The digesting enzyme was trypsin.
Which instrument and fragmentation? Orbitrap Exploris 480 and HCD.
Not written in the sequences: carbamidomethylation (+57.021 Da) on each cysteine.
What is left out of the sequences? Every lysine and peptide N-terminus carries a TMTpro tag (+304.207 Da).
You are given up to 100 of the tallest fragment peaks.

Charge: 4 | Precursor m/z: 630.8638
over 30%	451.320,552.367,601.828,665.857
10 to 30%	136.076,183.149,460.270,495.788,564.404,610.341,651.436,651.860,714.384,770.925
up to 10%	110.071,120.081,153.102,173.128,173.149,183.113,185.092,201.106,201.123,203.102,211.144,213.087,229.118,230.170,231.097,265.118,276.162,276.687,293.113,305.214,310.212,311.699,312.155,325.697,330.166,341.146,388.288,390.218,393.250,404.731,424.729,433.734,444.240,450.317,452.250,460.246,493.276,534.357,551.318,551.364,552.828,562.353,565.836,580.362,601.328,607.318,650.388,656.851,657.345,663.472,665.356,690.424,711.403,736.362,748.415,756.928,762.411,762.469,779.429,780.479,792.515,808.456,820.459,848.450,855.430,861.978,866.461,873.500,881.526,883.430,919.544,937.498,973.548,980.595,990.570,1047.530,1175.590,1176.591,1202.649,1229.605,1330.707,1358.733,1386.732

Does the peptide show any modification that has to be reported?
No, none to report.

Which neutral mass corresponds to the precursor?
From (m/z − 1.00728) × 4 we get 2519.426 Da.

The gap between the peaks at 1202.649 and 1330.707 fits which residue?
Gap 128.058: glutamine (Q), residue mass 128.059.

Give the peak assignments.
120.081 imm F | 173.128 internal-VT-CO | 183.113 internal-VT-H2O | 183.149 internal-PI-CO | 185.092 internal-PD-CO | 201.123 internal-VT | 203.102 internal-TE-CO | 211.144 internal-PI | 213.087 internal-PD | 229.118 internal-EV | 231.097 internal-TE | 276.687 y2++ | 305.214 tag ion | 310.212 internal-PIV | 312.155 internal-VPD | 330.166 internal-VTE | 341.146 internal-PDQ | 451.320 y1 | 460.270 b5++ | 495.788 b6++ | 534.357 y2-H2O | 552.367 y2 | 601.828 b8++ | 651.436 y3 | 656.851 b9-H2O++ | 657.345 b9-NH3++ | 665.857 b9++ | 690.424 b3-NH3 | 714.384 b10++ | 756.928 y11-H2O++ | 762.411 b11-NH3++ | 762.469 y4-H2O | 770.925 b11++ | 780.479 y4 | 820.459 b12++ | 861.978 b13-H2O++ | 881.526 y5 | 973.548 b6-NH3 | 980.595 y6 | 990.570 b6 | 1202.649 b8 | 1330.707 b9

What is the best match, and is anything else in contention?
1. FRVPDAPDQPIVTEVTK | 99%
Probable co-eluting peptide: M[Oxidation]VVESAYEVIK/3 at m/z 631.36, with 551.318 b2 | 564.404 y2 | 650.388 b3 | 663.472 y3 | 779.429 b4 | 792.515 y4 | 866.461 b5 | 937.498 b6 | 1229.605 b8